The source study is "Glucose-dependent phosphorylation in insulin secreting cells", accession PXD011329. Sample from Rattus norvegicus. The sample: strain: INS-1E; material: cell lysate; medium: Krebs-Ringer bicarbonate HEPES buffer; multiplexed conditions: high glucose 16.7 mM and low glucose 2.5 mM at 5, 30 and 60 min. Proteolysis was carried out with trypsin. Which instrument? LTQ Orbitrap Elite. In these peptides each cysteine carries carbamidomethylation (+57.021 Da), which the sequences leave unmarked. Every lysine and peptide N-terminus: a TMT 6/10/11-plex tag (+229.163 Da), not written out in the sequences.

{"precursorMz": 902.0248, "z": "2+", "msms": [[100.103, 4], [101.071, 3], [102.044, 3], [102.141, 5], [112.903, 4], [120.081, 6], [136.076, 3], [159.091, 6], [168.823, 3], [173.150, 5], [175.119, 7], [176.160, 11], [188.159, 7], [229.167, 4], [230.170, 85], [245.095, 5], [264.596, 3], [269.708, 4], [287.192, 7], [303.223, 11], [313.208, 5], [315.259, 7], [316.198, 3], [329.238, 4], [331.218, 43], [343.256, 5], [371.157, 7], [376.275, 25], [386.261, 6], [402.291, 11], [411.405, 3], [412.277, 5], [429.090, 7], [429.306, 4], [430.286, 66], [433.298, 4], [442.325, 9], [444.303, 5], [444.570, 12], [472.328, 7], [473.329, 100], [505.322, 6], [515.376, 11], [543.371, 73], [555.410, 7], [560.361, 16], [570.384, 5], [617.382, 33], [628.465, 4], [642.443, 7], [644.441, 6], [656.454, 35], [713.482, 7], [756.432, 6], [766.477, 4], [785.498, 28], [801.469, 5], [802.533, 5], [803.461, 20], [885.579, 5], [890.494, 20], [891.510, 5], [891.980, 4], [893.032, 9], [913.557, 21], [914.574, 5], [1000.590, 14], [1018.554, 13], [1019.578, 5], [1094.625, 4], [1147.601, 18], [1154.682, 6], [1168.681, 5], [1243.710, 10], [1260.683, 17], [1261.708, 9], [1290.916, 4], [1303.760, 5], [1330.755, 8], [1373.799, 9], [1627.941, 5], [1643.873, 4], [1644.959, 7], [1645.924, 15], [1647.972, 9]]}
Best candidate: TVIIEQSWGSPK (high)
Mods: only the fixed ones
Molecular formula: C77[13C]8H137N17[15N]2O23
Precursor mass error: +0.4 ppm
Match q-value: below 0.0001
Stretches of unproven order: none
Peak identities:
376.275 y1
473.329 y2
560.361 y3
617.382 y4
803.461 y5
890.494 y6
1018.554 y7
1147.601 y8
1260.683 y9
331.218 b1
430.286 b2
543.371 b3
656.454 b4
785.498 b5
913.557 b6
1000.590 b7
412.277 b2-18
303.223 a1
402.291 a2
515.376 a3
101.071 immonium Q
159.091 immonium W
230.170 cleaved tag